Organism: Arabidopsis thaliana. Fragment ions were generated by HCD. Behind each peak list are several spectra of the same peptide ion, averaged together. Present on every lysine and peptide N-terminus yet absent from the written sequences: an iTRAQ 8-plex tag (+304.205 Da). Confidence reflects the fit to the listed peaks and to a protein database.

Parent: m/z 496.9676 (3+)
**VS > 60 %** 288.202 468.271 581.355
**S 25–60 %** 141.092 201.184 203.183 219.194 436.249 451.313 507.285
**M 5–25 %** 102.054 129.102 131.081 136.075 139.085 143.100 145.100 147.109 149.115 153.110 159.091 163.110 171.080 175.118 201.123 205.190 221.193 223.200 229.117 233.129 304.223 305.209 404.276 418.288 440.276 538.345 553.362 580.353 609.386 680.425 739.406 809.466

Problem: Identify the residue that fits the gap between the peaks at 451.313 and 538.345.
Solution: Gap 87.032: serine (S), residue mass 87.032.

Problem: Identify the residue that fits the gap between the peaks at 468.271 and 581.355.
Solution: For a gap of 113.084, the match is leucine or isoleucine (L/I), with residue mass 113.084.

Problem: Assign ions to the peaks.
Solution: 451.313 (y1) | 538.345 (y2) | 609.386 (y3) | 468.271 (b1) | 581.355 (b2) | 680.425 (b3) | 809.466 (b4) | 440.276 (a1) | 553.362 (a2) | 102.054 (imm E) | 136.075 (imm Y) | 305.209 (intact tag)

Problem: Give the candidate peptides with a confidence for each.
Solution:
#1 YIVEAASK (0.99)

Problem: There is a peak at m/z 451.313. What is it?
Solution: mz=451.313; ion=y1; description=the last residue (K), charge 1+

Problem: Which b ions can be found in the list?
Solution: b1, b2, b3 and b4.

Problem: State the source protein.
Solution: Nitrilase 1 (NIT1, P32961), residues 49 to 56.

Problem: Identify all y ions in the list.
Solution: y1, y2 and y3.